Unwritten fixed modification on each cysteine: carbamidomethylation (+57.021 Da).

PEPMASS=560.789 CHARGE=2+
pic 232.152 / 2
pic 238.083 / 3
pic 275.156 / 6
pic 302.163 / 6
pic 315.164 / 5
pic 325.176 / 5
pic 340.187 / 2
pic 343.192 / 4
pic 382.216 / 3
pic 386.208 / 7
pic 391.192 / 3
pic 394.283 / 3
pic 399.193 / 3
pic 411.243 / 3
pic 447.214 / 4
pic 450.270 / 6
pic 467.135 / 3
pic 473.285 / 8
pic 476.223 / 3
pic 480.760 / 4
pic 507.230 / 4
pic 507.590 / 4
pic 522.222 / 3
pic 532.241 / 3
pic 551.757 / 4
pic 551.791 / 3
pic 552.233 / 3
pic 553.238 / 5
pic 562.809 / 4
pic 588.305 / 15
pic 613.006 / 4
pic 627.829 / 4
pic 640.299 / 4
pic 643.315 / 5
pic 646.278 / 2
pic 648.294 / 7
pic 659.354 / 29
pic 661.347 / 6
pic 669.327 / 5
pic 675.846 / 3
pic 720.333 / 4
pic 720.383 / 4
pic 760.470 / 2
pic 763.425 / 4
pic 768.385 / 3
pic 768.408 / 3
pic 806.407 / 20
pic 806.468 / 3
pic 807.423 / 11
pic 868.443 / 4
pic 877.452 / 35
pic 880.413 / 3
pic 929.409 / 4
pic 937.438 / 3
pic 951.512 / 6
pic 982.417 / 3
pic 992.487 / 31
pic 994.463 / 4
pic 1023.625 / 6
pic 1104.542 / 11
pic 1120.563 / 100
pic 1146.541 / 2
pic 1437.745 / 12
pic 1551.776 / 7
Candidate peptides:
#1 KDAFADAVQR, 0.99
Modifications: none | Formula: C48H77N15O16 | Explained intensity: 53% | Protein: Far upstream element-binding protein 2 (Khsrp, Q3U0V1) | Protein positions: 72-81 | Taxon: Mus musculus | Observed mass: 1119.563 Da | Order not fixed by the main ion series: A7-R10
Peak annotations:
| m/z | ion |
|---|---|
| 473.29 | y4 |
| 588.31 | y5 |
| 659.35 | y6 |
| 806.41 | y7 |
| 877.45 | y8 |
| 992.49 | y9 |
| 315.16 | b3 |
| 648.29 | b6 |
| 551.79 | precursor-H2O 2+ |
| 1120.56 | precursor |

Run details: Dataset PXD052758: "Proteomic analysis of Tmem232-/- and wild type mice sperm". Organism: Mus musculus. Recorded for this sample: material: sperm from caudal epididymis; time: 8 weeks old; multiplexed genotypes: Tmem232 knockout and wild type. The proteins had been digested by trypsin. Data acquired on timsTOF Pro. Processing: isotope clusters collapsed and converted to charge 1; other peaks left as measured.